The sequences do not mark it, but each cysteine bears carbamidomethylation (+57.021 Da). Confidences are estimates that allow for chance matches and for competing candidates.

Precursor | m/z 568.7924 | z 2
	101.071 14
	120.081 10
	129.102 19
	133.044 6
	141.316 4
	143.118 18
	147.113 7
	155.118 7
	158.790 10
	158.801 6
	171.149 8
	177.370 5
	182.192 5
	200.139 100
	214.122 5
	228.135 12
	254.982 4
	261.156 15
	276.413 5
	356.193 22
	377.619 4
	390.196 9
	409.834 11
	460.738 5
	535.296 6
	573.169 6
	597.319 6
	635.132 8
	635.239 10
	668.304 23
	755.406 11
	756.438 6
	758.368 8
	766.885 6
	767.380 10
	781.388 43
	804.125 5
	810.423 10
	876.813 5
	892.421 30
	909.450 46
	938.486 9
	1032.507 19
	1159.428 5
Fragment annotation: {"y1": 147.113, "y2": 261.156, "y3": 390.196, "y5": 668.304, "y6": 781.388, "y7": 909.450, "b2": 228.135, "b3": 356.193, "y1-H2O": 129.102, "y7-NH3": 892.421, "a2": 200.139, "imm Q": 101.071, "imm F": 120.081}
Putative peptide: NLQLFMENK [secure, 99%]
Chemical formula: C50H81N13O15S; Theoretical neutral mass: 1135.5696 Da; Precursor mass error: +0.6 ppm; Backbone bonds with an ion: 6 of 8; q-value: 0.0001; Neutral mass: 1135.570 Da

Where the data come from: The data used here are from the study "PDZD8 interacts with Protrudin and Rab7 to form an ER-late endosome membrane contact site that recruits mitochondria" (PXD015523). The sample originates from Homo sapiens. The study identifies interaction partners of the ER protein PDZD8 and of Protrudin (ZFYVE27) to characterise an ER–late endosome membrane contact site. Endogenous proteins were immunoprecipitated from crosslinked HCT116 cells with anti-PDZD8 or anti-Protrudin antibodies, or without antibody as control, in three biological replicates each, and analysed by label-free mass spectrometry. Sample conditions: strain: HCT116; material: cells; treatment: DSP crosslinking; extract: immunoprecipitation, on-bead tryptic digest. Peptides were produced with trypsin as the protease. Measurements were performed with Q Exactive Plus as the instrument. Charge deconvolution was applied to those fragments whose charge was readable.